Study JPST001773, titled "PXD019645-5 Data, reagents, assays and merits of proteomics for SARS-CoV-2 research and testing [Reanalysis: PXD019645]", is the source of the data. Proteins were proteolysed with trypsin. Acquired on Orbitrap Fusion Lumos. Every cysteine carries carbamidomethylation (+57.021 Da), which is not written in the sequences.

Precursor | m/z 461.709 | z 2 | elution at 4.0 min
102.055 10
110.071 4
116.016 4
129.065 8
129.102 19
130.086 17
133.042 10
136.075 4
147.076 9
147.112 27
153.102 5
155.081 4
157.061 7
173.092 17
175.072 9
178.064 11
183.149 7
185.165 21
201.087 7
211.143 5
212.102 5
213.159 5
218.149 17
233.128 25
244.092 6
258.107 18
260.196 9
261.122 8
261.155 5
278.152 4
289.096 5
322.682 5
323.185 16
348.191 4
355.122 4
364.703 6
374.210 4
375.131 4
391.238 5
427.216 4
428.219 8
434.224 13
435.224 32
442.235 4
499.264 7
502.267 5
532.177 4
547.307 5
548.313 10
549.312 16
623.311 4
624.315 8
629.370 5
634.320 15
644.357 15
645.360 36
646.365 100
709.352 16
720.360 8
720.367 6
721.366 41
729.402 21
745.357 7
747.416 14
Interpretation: CQDQMLK [0.90]
PTMs: only the fixed ones
Calculated mass: 921.4048 Da
Intensity explained: 17%
Bond coverage: 4 of 6
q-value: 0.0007
Fragment assignments:
y1-H2O: 129.102
y1-NH3: 130.086
a1: 133.042
y1: 147.112
y2: 260.196
b2: 289.096
y3-NH3: 374.210
y3: 391.238
y4-NH3: 502.267
b4: 532.177
y5: 634.320
y6-NH3: 745.357